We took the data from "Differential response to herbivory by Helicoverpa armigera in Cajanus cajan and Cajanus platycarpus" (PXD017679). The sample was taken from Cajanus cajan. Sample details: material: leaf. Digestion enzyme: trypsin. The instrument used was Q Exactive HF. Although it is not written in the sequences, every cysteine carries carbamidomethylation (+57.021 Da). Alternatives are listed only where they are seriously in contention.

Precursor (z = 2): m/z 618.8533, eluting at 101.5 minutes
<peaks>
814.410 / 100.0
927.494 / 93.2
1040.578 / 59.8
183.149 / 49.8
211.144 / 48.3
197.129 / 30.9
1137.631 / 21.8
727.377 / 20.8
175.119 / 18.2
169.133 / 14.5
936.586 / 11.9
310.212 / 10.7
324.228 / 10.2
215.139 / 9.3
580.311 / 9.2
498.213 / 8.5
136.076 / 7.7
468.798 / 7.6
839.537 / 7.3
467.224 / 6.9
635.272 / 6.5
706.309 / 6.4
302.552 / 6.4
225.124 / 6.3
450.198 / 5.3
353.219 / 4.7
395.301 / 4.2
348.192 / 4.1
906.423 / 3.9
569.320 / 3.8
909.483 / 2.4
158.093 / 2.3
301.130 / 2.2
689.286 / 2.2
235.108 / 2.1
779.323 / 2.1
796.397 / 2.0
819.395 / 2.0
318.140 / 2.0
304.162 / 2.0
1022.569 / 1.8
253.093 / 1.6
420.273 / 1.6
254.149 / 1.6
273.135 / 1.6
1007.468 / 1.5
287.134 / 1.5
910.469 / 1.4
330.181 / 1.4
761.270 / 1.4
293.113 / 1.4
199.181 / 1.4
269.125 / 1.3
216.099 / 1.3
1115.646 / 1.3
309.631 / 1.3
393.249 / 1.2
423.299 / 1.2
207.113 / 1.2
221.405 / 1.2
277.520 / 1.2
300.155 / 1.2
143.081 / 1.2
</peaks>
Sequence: VPLISFLYER
Conf.: confident
Other contenders: none
Molecular formula: C60H93N13O15 | Share of listed intensity explained: 83% | Bond coverage: 9 of 9 | Organism: Cajanus cajan | Observed mass: 1235.692 Da | Cleavage: one end was not made by the enzyme
Annotation:
136.076 → imm(Y)
158.093 → y1-NH3
169.133 → a2
175.119 → y1
183.149 → internal-PL-CO
197.129 → b2
207.113 → internal-SF-CO
211.144 → internal-PL
235.108 → internal-SF
287.134 → y2-NH3
293.113 → internal-YE
304.162 → y2
310.212 → b3
324.228 → internal-PLI
330.181 → internal-ISF-H2O
348.192 → internal-ISF
395.301 → a4
423.299 → b4
450.198 → y3-NH3
467.224 → y3
569.320 → y9++
580.311 → y4
727.377 → y5
796.397 → y6-H2O
814.410 → y6
909.483 → y7-H2O
910.469 → y7-NH3
927.494 → y7
1022.569 → y8-H2O
1040.578 → y8
1137.631 → y9